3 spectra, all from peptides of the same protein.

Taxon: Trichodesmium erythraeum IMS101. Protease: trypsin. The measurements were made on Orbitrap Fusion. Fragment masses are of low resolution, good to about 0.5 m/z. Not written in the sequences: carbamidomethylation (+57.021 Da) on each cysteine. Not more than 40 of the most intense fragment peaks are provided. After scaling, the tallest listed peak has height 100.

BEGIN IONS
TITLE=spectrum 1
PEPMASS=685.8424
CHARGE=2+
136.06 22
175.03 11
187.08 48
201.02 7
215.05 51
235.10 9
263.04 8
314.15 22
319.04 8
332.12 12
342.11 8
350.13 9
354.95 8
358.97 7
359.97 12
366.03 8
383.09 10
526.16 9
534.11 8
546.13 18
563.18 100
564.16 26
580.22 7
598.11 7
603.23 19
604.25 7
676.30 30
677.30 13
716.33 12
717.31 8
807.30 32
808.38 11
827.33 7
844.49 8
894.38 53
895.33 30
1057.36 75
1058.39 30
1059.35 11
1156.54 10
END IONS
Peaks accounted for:
* 175.03 = y1
* 319.04 = y3
* 563.18 = y5
* 676.30 = y6
* 807.30 = y7
* 894.38 = y8
* 1057.36 = y9
* 1156.54 = y10
* 215.05 = b2
* 314.15 = b3
* 564.16 = b5
* 187.08 = a2
* 546.13 = b5-H2O or y5-NH3
* 136.06 = immonium Y
* 677.30 = y6 isotope
* 895.33 = y8 isotope
* 1058.39 = y9 isotope
Peptide matches:
* DVVYSMLPFSGR, very high, 99%

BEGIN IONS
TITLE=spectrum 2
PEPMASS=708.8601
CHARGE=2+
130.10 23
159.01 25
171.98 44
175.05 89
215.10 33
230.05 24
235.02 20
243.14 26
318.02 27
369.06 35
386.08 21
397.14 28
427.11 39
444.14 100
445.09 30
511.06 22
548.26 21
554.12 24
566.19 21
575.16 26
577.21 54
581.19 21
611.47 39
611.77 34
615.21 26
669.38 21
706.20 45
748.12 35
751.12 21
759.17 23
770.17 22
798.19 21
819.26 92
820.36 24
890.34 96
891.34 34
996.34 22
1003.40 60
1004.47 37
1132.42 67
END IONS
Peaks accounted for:
* 175.05 = y1
* 577.21 = y4
* 706.20 = y5
* 819.26 = y6
* 890.34 = y7
* 1003.40 = y8
* 1132.42 = y9
* 171.98 = b2
* 397.14 = b4-NH3
* 581.19 = b6-NH3
* 386.08 = a4
* 159.01 = immonium W
* 820.36 = y6 isotope
* 891.34 = y7 isotope
* 1004.47 = y8 isotope
Peptide matches:
* GNLELALETWDR, very high, 99%

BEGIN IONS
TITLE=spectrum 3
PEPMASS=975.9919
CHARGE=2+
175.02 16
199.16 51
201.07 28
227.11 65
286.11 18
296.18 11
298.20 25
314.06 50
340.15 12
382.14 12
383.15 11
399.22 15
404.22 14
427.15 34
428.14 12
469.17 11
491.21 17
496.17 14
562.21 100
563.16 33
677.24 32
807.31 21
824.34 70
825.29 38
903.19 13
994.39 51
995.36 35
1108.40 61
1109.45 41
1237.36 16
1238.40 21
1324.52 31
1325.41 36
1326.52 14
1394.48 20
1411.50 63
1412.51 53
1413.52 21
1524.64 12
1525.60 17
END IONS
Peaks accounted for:
* 175.02 = y1
* 404.22 = y3
* 491.21 = y4
* 562.21 = y5
* 677.24 = y6
* 824.34 = y7
* 994.39 = y9
* 1108.40 = y10
* 1237.36 = y11
* 1324.52 = y12
* 1411.50 = y13
* 1524.64 = y14
* 227.11 = b2
* 298.20 = b3
* 427.15 = b4
* 286.11 = y2-NH3
* 807.31 = y7-NH3
* 1394.48 = y13-NH3
* 199.16 = a2
* 399.22 = a4
* 428.14 = b4 isotope
* 563.16 = y5 isotope
* 825.29 = y7 isotope
* 995.36 = y9 isotope
* 1109.45 = y10 isotope
* 1412.51 = y13 isotope
Peptide matches:
* LLAELSSENGIFDASTQR, very high, 99%

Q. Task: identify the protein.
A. Sulfotransferase (Tery_1487, Q115P9).

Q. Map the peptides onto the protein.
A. GNLELALETWDR (165-176), LLAELSSENGIFDASTQR (382-399), DVVYSMLPFSGR (483-494).

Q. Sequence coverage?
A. Coverage by residue: 42 of 612 (7%).